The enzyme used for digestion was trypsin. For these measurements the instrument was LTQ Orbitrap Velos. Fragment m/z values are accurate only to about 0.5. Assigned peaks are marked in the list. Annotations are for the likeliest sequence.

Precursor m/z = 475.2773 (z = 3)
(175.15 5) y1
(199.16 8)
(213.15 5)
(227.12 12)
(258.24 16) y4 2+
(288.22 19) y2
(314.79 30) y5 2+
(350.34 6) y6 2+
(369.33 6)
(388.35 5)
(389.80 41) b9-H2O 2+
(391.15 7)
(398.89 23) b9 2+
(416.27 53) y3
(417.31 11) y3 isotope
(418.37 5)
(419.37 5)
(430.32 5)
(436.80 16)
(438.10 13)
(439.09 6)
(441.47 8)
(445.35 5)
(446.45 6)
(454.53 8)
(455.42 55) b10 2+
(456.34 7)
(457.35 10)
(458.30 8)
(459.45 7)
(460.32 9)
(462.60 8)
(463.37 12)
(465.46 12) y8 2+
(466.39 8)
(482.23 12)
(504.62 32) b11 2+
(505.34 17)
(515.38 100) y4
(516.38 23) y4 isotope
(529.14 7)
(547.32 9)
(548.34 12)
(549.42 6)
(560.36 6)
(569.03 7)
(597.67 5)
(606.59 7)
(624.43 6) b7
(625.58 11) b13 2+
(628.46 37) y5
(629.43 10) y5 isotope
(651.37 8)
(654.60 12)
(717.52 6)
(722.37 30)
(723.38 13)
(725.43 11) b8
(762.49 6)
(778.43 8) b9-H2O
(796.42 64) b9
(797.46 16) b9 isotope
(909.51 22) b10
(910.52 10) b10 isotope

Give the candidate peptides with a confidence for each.
VPAGIGETAIVQIR
Match probability: 99%

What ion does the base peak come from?
m/z 515.38 = y4; the last 4 residues (VQIR), charge 1+.

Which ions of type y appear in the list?
y1, y2, y3, y4, y5, y6 and y8.

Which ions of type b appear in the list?
b7, b8, b9, b10, b11 and b13.